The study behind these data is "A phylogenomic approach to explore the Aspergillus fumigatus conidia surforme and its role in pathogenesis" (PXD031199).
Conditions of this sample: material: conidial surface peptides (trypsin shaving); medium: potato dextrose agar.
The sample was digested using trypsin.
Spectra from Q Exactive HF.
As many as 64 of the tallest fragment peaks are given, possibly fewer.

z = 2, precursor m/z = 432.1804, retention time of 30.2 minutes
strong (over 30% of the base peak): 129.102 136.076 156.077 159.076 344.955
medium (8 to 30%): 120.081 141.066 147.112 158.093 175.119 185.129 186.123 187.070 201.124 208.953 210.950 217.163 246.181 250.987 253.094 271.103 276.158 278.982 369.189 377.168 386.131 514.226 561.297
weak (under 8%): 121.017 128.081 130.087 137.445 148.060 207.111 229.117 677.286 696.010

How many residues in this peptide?
7 amino acid residues.

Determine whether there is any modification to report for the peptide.
Nope.

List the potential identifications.
DAYKDDH (prob. 0.98)

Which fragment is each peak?
  136.08 imm Y
  156.08 y1+
  159.08 a2+
  187.07 b2+
  253.09 y2-H2O+
  271.10 y2+
  386.13 y3+
  514.23 y4+
  677.29 y5+